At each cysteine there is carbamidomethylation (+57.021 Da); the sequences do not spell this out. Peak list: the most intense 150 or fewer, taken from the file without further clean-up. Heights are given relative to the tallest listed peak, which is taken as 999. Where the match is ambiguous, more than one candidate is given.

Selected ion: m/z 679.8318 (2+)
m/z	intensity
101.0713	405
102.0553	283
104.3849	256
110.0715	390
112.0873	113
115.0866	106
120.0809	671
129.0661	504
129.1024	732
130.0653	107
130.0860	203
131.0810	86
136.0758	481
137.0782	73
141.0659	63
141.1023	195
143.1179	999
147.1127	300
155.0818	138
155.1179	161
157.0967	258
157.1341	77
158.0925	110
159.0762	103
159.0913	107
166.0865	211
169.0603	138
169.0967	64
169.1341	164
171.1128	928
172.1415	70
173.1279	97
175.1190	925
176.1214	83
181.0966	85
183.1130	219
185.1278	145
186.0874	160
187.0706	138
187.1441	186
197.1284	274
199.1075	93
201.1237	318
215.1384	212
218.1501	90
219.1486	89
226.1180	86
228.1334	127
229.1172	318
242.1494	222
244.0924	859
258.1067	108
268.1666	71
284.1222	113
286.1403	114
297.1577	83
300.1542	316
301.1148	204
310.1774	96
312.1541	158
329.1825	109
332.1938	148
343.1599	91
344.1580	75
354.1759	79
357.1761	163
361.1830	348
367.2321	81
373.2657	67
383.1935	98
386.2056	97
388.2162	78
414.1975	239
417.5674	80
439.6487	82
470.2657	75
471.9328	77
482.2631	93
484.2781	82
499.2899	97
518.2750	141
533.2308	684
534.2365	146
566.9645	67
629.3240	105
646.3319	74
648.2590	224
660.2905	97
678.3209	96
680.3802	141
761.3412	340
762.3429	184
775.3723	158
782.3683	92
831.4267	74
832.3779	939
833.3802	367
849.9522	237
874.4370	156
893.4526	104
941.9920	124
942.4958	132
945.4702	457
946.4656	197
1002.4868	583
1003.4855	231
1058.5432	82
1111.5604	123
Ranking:
1. GADLGIALDGDADR [0.99]
Modified residues: none | Elemental formula: C55H91N17O23 | Share of listed intensity explained: 39% | Cleavages seen: 10 of 13 | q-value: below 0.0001 | From protein: Phosphoglucosamine mutase (glmM, Q7WMD0) | Protein positions: 243-256 | Species: Bordetella bronchiseptica | Stretches of unproven order: G1-A2, G10-D11, A12-D13
Peak identities:
- 101.0713: a2
- 112.0873: R-NH3 immonium
- 129.0661: b2
- 158.0925: y1-NH3
- 175.1190: y1
- 176.1214: y1 M+1
- 242.1494: internal GIA
- 244.0924: b3
- 286.1403: internal DLG
- 300.1542: internal ADL
- 329.1825: a4
- 344.1580: y3-NH3
- 357.1761: b4
- 361.1830: y3
- 386.2056: a5
- 414.1975: b5
- 533.2308: y5
- 534.2365: y5 M+1
- 648.2590: y6
- 761.3412: y7
- 762.3429: y7 M+1
- 832.3779: y8
- 833.3802: y8 M+1
- 945.4702: y9
- 946.4656: y9 M+1
- 1002.4868: y10
- 1003.4855: y10 M+1

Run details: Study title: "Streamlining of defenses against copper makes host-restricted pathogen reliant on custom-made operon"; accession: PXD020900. The sample under study is from Bordetella bronchiseptica. Digest: trypsin. Instrument = Q Exactive.